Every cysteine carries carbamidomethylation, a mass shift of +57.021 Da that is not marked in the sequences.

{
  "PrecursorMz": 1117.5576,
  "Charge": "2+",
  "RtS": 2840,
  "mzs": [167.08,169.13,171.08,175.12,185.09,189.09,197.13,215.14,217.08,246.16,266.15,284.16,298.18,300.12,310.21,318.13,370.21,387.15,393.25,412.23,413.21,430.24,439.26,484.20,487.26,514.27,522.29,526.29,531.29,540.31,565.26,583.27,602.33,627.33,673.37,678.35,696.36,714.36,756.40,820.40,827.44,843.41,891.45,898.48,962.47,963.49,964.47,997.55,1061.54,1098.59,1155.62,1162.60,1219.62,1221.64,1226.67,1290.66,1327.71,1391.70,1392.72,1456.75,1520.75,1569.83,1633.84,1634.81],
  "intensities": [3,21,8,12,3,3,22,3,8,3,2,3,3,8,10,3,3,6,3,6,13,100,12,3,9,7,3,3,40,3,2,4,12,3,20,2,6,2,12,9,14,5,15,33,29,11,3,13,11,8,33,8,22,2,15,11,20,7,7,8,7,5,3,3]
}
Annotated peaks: 167.08 -> internal SP-18; 169.13 -> internal PV-28; 175.12 -> y1; 185.09 -> internal SP; 189.09 -> a2; 197.13 -> internal PV; 217.08 -> b2; 246.16 -> y2; 266.15 -> internal SPV-18; 284.16 -> internal SPV; 300.12 -> b3-18; 310.21 -> internal PVL; 318.13 -> b3; 387.15 -> b4-18; 412.23 -> y4-18; 413.21 -> y4-17; 430.24 -> y4; 439.26 -> internal PVLE; 484.20 -> b5-18; 514.27 -> y5-17; 531.29 -> y5; 540.31 -> internal PVLET; 583.27 -> b6-18; 602.33 -> y6; 673.37 -> y7; 696.36 -> y15(2+); 756.40 -> y8-64; 820.40 -> y8; 827.44 -> y9-64; 843.41 -> b8; 891.45 -> y9; 898.48 -> y10-64; 962.47 -> y10; 997.55 -> y11-64; 1061.54 -> y11; 1098.59 -> y12-64; 1155.62 -> y13-64; 1162.60 -> y12; 1219.62 -> y13; 1290.66 -> y14; 1327.71 -> y15-64; 1391.70 -> y15; 1456.75 -> y16-64; 1520.75 -> y16; 1569.83 -> y17-64; 1633.84 -> y17
Best hit: TDTSPVLETAGTVAAM[Oxidation]AATPSAR
Reliability: 0.99
Molecular formula: C92H156N26O36S
Calculated monoisotopic mass: 2233.0896 Da
Precursor error: +4.9 ppm
Cleavages seen: 18 of 22
Organism: Homo sapiens
Precursor neutral mass: 2233.101 Da
Order not fixed by the main ion series: T1-D2, S4-V6, P20-S21

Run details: Biological source: Homo sapiens. Peptides were generated by digestion with trypsin. The method of fragmentation was HCD.